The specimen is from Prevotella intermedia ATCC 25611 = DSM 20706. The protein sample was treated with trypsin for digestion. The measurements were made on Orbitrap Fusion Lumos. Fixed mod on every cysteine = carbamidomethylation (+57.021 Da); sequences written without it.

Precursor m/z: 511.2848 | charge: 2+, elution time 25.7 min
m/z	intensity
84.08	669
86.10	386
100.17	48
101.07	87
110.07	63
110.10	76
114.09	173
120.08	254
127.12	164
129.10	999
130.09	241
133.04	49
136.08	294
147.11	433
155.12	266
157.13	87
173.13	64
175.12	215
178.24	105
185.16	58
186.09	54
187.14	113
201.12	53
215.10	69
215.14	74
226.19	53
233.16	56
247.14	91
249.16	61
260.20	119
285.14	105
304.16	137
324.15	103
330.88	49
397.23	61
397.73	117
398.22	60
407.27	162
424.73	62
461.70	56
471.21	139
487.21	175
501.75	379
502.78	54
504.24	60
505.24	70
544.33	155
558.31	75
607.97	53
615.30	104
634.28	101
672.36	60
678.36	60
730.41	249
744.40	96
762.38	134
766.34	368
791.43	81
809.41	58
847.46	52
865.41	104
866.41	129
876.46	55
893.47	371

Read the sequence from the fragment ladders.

Converting the precursor at m/z 511.2848 (2+) to neutral mass gives 1020.555 Da.

The y series goes from the C-terminus, and its starting value is water plus a proton (19.018):
y1 147.11: +128.09 = K
y2 260.20: +113.09 = L/I
y3 407.27: +147.07 = F
y4 544.33: +137.06 = H
y5 730.41: +186.08 = W
y6 893.47: +163.06 = Y
Interval from the last y ion to the full peptide (MH+): 128.09 = K

In the b series, reading runs from the N-terminus and begins at a proton (1.007):
b? 615.30: +614.29 = a stretch that the mass alone does not identify
b? 762.38: +147.08 = F
End of the b ladder to MH+ - H2O: 241.17 = a gap that may be K + L/I (this step gives no order)

The peptide comes out as KYWHFIK, calculated mass 1020.555 Da. Telling L from I takes more than these masses.

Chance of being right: 99%
Explained peaks: 84.08 [Imm-K-NH3], 86.10 [Imm-L/I], 110.07 [Imm-H], 120.08 [Imm-F], 129.10 [y1-H2O], 130.09 [y1-NH3], 136.08 [Imm-Y], 147.11 [y1], 260.20 [y2], 398.22 [HFI internal], 407.27 [y3], 471.21 [WHF internal], 487.21 [YWH internal], 502.78 [prec-NH3²⁺], 544.33 [y4], 615.30 [b4], 634.28 [YWHF internal], 730.41 [y5], 762.38 [b5], 893.47 [y6]